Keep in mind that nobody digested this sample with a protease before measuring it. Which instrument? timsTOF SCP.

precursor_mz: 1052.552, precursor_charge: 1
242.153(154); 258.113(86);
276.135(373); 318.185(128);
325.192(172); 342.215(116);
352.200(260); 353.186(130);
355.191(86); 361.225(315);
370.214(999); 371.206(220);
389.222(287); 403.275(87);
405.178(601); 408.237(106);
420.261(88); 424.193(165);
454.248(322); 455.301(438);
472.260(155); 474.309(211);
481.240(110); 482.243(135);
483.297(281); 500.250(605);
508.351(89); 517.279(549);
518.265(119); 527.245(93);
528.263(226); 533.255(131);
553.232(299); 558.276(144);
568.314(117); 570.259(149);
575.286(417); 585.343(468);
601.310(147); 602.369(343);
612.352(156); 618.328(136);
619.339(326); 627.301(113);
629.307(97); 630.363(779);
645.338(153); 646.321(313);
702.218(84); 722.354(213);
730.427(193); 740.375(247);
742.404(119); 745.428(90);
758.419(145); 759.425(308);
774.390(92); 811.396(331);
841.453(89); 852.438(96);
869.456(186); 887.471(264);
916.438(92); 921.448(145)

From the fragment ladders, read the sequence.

The precursor appears at m/z 1052.552 with charge 1+; its neutral mass is 1051.545 Da.

y ladder, read from the C-terminal end, beginning with water plus a proton (19.018):
y? 570.259: +551.241 = a gap that this step does not resolve
y? 740.375: +170.116 = maybe A + V, or G + L/I; order not shown
y? 811.396: +71.021 = A
From: last y ion; to: whole peptide (MH+); difference: 241.16 = maybe L/I + Q; order not shown

The b series is read from the N-terminus and starts from a proton (1.007):
b2 242.153: +241.146 = maybe L/I + Q; order not shown
b? 370.214: +128.061 = maybe Q, or A + G; order not shown
b? 483.297: +113.083 = L/I
b? 630.363: +147.066 = F
b? 758.419: +128.056 = Q
b? 887.471: +129.052 = E
Between the last b ion and the whole peptide (MH+ - H2O): 147.07 = F

Given the precursor mass, the b ion at 370.214 and the y ion at 740.375 break bonds that are 57.03 apart: G

These singly charged ions give only part of the sequence: [241.146 Da]AGLFQEF. Any L could be I.

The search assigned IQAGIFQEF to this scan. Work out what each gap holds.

241.146: IQ, 241.143 by calculation
The peptide's calculated mass is 1051.534 Da.

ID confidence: 99%
Fragment matches: 370.214 (b4), 630.363 (b6), 405.178 (y3-H2O), 455.301 (a5), 602.369 (a6), 811.396 (y7), 553.232 (y4-NH3), 389.222 (internal IFQ), 483.297 (b5), 887.471 (b8), 352.200 (b4-H2O), 740.375 (y6), 722.354 (y6-H2O), 730.427 (a7), 869.456 (b8-H2O), 612.352 (b6-H2O), 242.153 (b2), 570.259 (y4), 921.448 (y8-H2O), 758.419 (b7), 353.186 (b4-NH3), 318.185 (internal GIF), 518.265 (internal IFQE), 342.215 (a4)